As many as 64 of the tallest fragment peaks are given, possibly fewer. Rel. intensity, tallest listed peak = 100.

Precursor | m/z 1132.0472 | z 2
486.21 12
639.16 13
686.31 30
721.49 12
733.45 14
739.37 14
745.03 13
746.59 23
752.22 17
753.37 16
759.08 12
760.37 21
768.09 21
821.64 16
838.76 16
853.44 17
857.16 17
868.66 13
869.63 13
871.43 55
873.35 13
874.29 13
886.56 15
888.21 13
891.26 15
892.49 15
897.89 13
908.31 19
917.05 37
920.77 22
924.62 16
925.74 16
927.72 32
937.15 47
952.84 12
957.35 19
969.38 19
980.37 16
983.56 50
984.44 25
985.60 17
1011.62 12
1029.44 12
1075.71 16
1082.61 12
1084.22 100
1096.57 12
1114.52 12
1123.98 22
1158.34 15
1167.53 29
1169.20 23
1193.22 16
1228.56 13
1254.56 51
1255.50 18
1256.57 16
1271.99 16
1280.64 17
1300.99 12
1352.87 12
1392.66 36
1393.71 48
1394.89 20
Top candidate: GVLESEAGQPQALGSSGTC[Carbamidomethyl]SSLK 85%
PTMs: carbamidomethylation on C19 | Chemical formula: C92H155N27O37S | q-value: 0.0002 | Source protein: Ribosomal RNA processing protein 1 homolog B (RRP1B, Q14684) | Protein positions: 610-632 | Protein's organism: Homo sapiens | Measured neutral mass: 2262.080 Da | Order not shown by the fragments: G1-S5, E6-A7, G8-Q9, P10-L13, G14-K23
Fragment assignments:
486.21	b5
686.31	b7
853.44	b9-H2O
871.43	b9
983.56	y10
984.44	y10 13C
1096.57	y11 or b11
1167.53	y12 or b12
1280.64	b13
1392.66	y14

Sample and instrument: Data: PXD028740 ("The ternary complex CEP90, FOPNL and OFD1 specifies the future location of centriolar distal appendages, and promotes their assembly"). The biological source of the sample is Homo sapiens. The sample: strain: HEK293 Flp-In T-REx; material: centrosome-nucleus complexes; extract: streptavidin pull-down (BioID). The digest was prepared with trypsin. The instrument in this experiment was Orbitrap Fusion; ions were fragmented by CID. Low-resolution MS/MS; allow 0.5 m/z on fragment masses.